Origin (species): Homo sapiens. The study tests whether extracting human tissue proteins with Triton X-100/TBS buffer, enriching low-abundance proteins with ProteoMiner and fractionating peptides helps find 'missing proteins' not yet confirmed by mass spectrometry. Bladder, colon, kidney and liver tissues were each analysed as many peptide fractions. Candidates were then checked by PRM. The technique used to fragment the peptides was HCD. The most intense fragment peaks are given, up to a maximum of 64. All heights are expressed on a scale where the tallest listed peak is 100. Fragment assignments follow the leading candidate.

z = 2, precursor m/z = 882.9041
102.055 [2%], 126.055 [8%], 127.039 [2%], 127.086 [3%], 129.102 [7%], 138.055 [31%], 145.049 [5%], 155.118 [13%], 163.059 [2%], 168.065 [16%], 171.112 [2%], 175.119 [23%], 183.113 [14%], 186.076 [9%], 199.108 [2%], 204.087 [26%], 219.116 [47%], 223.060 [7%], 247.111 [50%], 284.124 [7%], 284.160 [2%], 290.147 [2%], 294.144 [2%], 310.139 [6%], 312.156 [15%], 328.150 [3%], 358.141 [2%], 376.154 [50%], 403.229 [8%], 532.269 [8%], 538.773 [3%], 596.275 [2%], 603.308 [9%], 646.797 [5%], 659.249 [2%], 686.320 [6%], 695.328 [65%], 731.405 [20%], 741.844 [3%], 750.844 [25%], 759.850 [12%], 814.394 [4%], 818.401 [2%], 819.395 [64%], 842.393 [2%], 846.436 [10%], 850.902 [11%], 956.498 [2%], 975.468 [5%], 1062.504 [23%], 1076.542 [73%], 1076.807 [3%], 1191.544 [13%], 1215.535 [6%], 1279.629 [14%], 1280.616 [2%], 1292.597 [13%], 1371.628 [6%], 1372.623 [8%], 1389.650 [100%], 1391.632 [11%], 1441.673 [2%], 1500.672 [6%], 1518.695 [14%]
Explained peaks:
m/z 1389.650: y12+
m/z 695.328: y12++
m/z 247.111: b2+
m/z 376.154: b3+
m/z 219.116: a2+
m/z 750.844: y13-H2O++
m/z 1062.504: y9+
m/z 175.119: y1+
m/z 731.405: y6+
m/z 312.156: b3-CH4SO+
m/z 183.113: b2-CH4SO+
m/z 1518.695: y13+
m/z 1292.597: y11+
m/z 1191.544: y10+
m/z 759.850: y13++
m/z 850.902: precursor-CH4SO++
m/z 846.436: y7+
m/z 603.308: y5+
m/z 1372.623: y12-NH3+
m/z 403.229: y3+
m/z 532.269: y4+
m/z 310.139: int(EPT-H2O)
m/z 1500.672: y13-H2O+
m/z 686.320: y12-H2O++
m/z 1215.535: b11-H2O+
m/z 1371.628: y12-H2O+
m/z 975.468: y8+
m/z 646.797: y11++
m/z 328.150: int(EPT)
m/z 199.108: int(PT)
m/z 596.275: y10++
m/z 171.112: int(PT-CO)
m/z 358.141: b3-H2O+
m/z 290.147: y2+
m/z 659.249: int(PTESED)
m/z 102.055: E immonium
First choice: M(+15.99)VEPTESEDKAELDR (secure)
Mods: oxidation on M1; Chemical formula: C71H117N19O31S; Theoretical neutral mass: 1763.7884 Da; Intensity explained: 65%; Species: Homo sapiens; Residues the ladder does not order: M1-V2